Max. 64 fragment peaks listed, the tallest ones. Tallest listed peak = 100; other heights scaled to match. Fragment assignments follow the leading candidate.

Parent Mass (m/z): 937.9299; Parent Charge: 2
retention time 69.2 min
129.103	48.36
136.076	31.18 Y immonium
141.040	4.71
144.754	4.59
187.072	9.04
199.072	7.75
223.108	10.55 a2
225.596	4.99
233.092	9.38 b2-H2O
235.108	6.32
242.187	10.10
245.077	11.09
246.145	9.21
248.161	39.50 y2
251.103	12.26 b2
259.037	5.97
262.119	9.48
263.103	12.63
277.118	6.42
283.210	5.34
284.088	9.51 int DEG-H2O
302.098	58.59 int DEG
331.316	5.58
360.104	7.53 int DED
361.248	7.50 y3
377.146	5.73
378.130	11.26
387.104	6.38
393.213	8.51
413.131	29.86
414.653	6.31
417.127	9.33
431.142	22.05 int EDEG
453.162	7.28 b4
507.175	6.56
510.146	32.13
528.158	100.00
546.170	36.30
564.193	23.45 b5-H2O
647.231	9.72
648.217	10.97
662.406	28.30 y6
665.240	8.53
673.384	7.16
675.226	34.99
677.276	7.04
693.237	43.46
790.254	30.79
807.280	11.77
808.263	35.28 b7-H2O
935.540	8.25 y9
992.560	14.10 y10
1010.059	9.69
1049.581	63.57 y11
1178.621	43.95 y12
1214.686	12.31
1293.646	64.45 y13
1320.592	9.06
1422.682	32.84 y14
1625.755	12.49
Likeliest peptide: YSSDEDEGGSSVTSILKT
Confidence: high
Alternative assignments: none found
Molecular formula: C77H123N19O35
Calculated mass: 1873.8429 Da
Mass error: +1.3 ppm
Matched intensity: 46%
Bond coverage: 10 of 17
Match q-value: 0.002
Precursor neutral mass: 1873.845 Da
Residues whose order the peaks leave open: Y1-S2, S3-D4, S10-V12, T13-I15, K17-T18

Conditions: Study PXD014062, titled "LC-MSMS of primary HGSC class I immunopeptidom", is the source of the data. Organism: Homo sapiens. Sample details: material: ovarian tumor tissue; clinical group: high-grade serous ovarian carcinoma; extract: MHC class I immunoprecipitated peptides (W6/32). No protease was added before measurement. The measurements were made on Q Exactive HF.